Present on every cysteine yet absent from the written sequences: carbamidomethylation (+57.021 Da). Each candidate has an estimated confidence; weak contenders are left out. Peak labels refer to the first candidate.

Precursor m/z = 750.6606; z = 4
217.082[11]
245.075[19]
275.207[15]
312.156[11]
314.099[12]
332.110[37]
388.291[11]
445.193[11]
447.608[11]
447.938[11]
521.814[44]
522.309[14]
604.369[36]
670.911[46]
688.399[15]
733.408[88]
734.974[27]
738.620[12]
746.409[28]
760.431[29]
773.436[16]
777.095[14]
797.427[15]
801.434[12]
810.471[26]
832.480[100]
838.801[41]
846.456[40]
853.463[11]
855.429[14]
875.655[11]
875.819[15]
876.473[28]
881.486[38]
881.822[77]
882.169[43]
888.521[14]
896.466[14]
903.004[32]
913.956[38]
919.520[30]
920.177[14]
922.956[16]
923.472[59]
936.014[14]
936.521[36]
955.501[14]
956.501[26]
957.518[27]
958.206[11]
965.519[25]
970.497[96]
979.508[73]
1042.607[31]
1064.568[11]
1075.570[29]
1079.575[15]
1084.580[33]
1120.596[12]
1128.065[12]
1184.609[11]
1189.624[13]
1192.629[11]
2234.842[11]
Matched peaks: 275.207 y2 +KK, 388.291 y3 +I, 604.369 y5 +SE, 733.408 y6 +E, 832.480 y7 +V, 1042.607 y9 +PI, 521.814 y9(2+), 838.801 y22(3+), 881.486 y23(3+) +Q, 957.518 y25(3+) +DI, 245.075 b2 +ED, 922.956 b16(2+), 979.508 b17(2+) +I, 1084.580 b19(2+) +PI, 913.956 b16-18(2+), 970.497 b17-18(2+), 1075.570 b19-18(2+), 1189.624 b21-18(2+), 217.082 a2, 746.409 prec-17(4+), 445.193 VESE internal, 881.822 y23(3+) isotope
Best hit: EDIQSVMTEIRRSLGEIPIVESEIKK
Estimated confidence: fairly confident
Also possible: none
Elemental formula: C129H223N35O44S; Explained intensity: 51%; Backbone bonds with an ion: 11 of 25; Protein match: Coatomer subunit beta (COPB1, P53618); Protein positions: 470-495; Organism: Homo sapiens

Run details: Origin (species): Homo sapiens. Sample details: strain: U2OS; treatment: untreated; time: 0 h; extract: His10-SUMO-2 conjugate purification (denaturing). Proteins were digested with trypsin. The experiment used HCD for fragmentation.